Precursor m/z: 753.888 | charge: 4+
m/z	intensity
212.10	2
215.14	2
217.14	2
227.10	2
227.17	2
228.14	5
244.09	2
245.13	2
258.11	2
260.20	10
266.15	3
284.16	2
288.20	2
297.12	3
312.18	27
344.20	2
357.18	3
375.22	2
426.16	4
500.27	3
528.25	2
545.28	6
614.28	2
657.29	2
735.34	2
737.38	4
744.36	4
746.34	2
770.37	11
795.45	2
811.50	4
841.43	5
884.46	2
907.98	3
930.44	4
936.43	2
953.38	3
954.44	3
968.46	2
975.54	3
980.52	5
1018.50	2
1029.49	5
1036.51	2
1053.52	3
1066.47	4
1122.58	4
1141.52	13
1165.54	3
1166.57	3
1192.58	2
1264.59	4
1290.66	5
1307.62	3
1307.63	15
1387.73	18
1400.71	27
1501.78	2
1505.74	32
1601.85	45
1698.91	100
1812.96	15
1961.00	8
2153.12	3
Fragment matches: 1698.91: y15, 1601.85: y14, 312.18: y2, 1812.96: y16, 770.37: b7, 545.28: PSVFN internal, 841.43: y15-NH3^2+, 228.14: b2, 980.52: y17^2+, 907.98: b17-H2O^2+, 954.44: b9, 1053.52: b10, 266.15: PPA internal, 357.18: b3, 2153.12: b20-H2O, 284.16: VPS internal, 936.43: b9-H2O, 244.09: NE internal, 614.28: b5, 528.25: y4, 1036.51: b10-NH3, 258.11: EQ internal, 212.10: NP internal
Putative peptide: LNEQEGVPSVFNPPPARPLQVNTTDHR
Confidence: 90%
Modified residues: none; Chemical formula: C131H206N40O42; Calculated monoisotopic mass: 3011.5213 Da; Explained intensity: 53%; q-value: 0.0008; Organism: Danio rerio

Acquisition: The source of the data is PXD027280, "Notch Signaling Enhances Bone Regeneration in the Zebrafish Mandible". Taxon: Danio rerio. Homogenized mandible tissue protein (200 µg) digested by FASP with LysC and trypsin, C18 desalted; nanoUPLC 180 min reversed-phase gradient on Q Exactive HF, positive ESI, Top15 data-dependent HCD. Digest: trypsin. Recorded on Q Exactive HF. The peak lists were processed by MaxQuant, which moves fragments of known charge to their 1+ m/z.